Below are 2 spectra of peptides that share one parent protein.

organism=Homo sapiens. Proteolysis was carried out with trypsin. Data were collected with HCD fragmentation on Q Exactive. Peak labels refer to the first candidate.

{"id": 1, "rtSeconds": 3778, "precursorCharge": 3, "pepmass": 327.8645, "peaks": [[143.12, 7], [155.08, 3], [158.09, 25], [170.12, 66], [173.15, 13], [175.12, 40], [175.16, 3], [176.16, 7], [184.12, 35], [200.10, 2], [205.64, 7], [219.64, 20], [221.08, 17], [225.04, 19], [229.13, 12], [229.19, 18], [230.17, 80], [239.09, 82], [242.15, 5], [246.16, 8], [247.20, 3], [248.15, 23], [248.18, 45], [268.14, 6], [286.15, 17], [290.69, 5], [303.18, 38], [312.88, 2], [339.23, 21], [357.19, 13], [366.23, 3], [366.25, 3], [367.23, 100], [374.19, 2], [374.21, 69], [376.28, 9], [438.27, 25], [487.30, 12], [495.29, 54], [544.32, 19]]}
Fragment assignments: 175.12 (y1 +R) | 246.16 (y2 +A) | 303.18 (y3 +G) | 374.21 (y4 +A) | 487.30 (y5 +L) | 544.32 (y6 +G) | 367.23 (b1 +(tmt)-H) | 184.12 (b1^2+) | 438.27 (b2 +A) | 219.64 (b2^2+) | 495.29 (b3 +G) | 248.15 (b3^2+) | 158.09 (y1-17) | 229.13 (y2-17) | 286.15 (y3-17) | 357.19 (y4-17) | 339.23 (a1) | 200.10 (int AGA) | 242.15 (int AGL) | 230.17 (whole tag)
Top hit: (tmt)-HAGLAGAR
Reliability: firm, 99%

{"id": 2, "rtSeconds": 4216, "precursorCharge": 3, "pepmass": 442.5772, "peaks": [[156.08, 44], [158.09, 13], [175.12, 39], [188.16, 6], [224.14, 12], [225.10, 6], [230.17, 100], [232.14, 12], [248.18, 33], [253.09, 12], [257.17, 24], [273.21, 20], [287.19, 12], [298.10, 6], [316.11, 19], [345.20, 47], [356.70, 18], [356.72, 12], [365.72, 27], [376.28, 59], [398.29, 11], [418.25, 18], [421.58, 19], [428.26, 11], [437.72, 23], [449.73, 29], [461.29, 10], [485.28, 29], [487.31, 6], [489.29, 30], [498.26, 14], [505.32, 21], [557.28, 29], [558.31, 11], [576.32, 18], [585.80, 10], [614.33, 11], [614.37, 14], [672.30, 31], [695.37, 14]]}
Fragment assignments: 175.12 (y1 +R) | 232.14 (y2 +G) | 428.26 (y4 +PV) | 485.28 (y5 +G) | 614.33 (y6 +Q(deam)) | 287.19 (b1 +(tmt)-G) | 356.70 (b5^2+) | 449.73 (b7^2+ +Q(deam)G) | 498.26 (b8^2+ +P) | 158.09 (y1-17) | 695.37 (b5-17) | 230.17 (whole tag)
Top hit: (tmt)-GPRGDQ(deam)GPVGR
Reliability: firm, 99%

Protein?
Collagen alpha-2(I) chain (COL1A2, P08123).

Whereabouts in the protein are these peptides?
HAGLAGAR (512-519), GPRGDQGPVGR (820-830).

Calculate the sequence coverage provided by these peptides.
Residues covered: 19; residues in the protein: 1366; coverage: 1%.